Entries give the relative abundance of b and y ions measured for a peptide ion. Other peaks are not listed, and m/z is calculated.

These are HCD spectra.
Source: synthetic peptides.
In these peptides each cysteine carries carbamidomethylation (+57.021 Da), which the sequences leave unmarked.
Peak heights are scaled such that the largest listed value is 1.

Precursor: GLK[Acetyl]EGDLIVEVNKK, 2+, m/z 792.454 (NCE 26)
147.11 <0.070> [y1] 171.11 <0.060> [b2] 341.22 <0.880> [b3] 389.25 <0.340> [y3] 470.26 <0.200> [b4]
488.32 <0.220> [y4] 617.36 <0.280> [y5] 642.31 <0.190> [b6] 707.40 <1.000> [y12²⁺] 716.43 <0.480> [y6]
755.39 <0.170> [b7] 829.51 <0.350> [y7] 868.48 <0.060> [b8] 942.60 <0.270> [y8] 1057.63 <0.070> [y9]
1096.59 <0.070> [b10] 1114.65 <0.880> [y10] 1243.69 <0.880> [y11] 1413.79 <0.080> [y12]

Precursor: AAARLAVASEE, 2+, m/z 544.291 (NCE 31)
143.08 <0.050> [b2] 148.06 <0.680> [y1] 277.10 <0.210> [y2] 327.21 <0.090> [b7²⁺] 362.73 <0.060> [b8²⁺]
364.14 <0.220> [y3] 370.22 <0.070> [b4] 406.24 <0.060> [b9²⁺] 435.17 <0.120> [y4] 483.30 <0.060> [b5]
534.24 <0.040> [y5] 554.34 <0.310> [b6] 653.41 <0.950> [b7] 724.45 <1.000> [b8] 811.48 <0.680> [b9]
940.52 <0.640> [b10] 945.50 <0.060> [y9]

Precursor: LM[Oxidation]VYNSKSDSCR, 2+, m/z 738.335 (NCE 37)
175.12 <0.230> [y1] 261.13 <1.000> [b2] 335.15 <0.070> [y2] 360.20 <0.250> [b3] 420.19 <0.060> [y7²⁺]
422.18 <0.630> [y3] 477.21 <0.150> [y8²⁺] 537.21 <0.070> [y4] 558.74 <0.390> [y9²⁺] 608.27 <0.140> [y10²⁺]
624.24 <0.510> [y5] 752.34 <0.280> [y6] 839.37 <0.480> [y7] 953.41 <0.620> [y8] 1116.47 <0.790> [y9]
1215.54 <0.500> [y10]